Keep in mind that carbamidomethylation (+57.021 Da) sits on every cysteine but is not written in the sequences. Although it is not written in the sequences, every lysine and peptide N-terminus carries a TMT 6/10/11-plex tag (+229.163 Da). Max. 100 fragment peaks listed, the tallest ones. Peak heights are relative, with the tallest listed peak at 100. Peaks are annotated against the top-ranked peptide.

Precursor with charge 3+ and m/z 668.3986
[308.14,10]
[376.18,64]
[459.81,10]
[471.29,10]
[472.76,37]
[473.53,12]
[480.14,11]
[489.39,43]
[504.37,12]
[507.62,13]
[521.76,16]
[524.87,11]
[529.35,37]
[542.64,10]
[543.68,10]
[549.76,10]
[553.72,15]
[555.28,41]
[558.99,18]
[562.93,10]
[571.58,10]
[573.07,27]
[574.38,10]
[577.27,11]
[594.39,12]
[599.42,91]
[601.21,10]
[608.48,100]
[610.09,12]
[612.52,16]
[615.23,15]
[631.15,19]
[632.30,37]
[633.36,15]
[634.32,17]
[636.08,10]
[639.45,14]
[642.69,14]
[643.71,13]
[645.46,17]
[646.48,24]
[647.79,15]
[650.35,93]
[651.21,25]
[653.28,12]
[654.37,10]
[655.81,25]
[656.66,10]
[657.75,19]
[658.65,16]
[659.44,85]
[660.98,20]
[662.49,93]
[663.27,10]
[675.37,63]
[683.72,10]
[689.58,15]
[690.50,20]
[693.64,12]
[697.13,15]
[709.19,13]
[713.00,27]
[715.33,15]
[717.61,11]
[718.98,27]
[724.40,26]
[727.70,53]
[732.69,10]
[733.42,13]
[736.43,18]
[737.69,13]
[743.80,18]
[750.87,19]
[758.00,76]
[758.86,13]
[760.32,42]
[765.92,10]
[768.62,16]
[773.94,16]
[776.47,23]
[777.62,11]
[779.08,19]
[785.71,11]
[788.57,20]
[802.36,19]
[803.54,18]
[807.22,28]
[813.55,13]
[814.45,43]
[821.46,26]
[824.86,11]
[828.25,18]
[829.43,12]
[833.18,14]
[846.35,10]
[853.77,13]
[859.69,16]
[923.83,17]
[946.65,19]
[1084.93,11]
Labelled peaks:
m/z 376.18: y1
m/z 472.76: b6 2+
m/z 489.39: y2
m/z 529.35: b7 2+
m/z 608.48: b9 2+
m/z 662.49: parent-H2O 3+
m/z 675.37: y3
m/z 758.00: b11 2+
m/z 788.57: y4
m/z 814.45: b12 2+
m/z 859.69: y5
m/z 946.65: y6
Potential peptides:
1. ESTFLHLSALWLK (confidence 99%)
Chemical formula: C90[13C]8H153N19[15N]2O23
Error: +4.1 ppm
Share of listed intensity explained: 27%
Cleavages seen: 7 of 12
Protein: E3 ubiquitin-protein ligase listerin (LTN1, O94822)
Residues: 892-904
Measured neutral mass: 2002.174 Da
Residues whose order the peaks leave open: E1-H6

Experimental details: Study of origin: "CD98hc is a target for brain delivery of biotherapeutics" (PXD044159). Sample: Homo sapiens. Peptides were produced with trypsin as the protease. The fragmentation method was CID, and the measurements were made on Orbitrap Fusion. Low-resolution MS/MS; allow 0.5 m/z on fragment masses.